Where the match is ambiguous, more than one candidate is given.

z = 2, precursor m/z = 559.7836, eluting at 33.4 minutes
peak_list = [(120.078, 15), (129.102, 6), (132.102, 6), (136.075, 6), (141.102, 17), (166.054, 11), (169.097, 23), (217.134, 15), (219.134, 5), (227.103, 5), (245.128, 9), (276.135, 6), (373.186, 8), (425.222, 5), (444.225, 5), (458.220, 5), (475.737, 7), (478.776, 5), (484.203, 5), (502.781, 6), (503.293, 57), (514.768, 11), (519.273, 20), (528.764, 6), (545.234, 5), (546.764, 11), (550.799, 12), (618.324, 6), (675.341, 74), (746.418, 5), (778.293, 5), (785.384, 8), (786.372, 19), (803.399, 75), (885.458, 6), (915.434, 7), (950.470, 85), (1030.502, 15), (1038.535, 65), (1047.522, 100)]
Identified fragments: 132.10: y1; 219.13: y2; 503.29: y4; 618.32: y5; 675.34: y6; 803.40: y7; 950.47: y8; 475.74: y8^2; 1047.52: y9; 169.10: b2; 444.23: b4; 785.38: y7-H2O; 786.37: y7-NH3; 1030.50: y9-NH3; 141.10: a2; 217.13: int. PF-CO; 245.13: int. PF; 276.14: int. FQ; 373.19: int. PFQ; 545.23: int. PFQGD
Potential peptides:
* APFQGDQRSL: 0.99
Modified residues: none; Calculated monoisotopic mass: 1117.5516 Da; Precursor mass error: +0.9 ppm; Explained intensity: 71%; Bond coverage: 8 of 9; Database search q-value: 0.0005; From protein: Interferon regulatory factor 9 (IRF9, Q00978); Position in protein: 199-208; Residues whose order the peaks leave open: Q7-R8

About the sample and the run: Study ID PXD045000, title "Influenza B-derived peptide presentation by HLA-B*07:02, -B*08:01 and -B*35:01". In terms of species, the sample is from Homo sapiens. Conditions of this sample: strain: C1R.B*07:02; material: B-lymphoblastoid cells; genotype: transfected with HLA-B*07:02; treatment: uninfected; extract: HLA class I peptides immunopurified with W6/32 antibody; fraction: pool 2. No protease step here; the peptides were measured undigested. Source instrument: Q Exactive.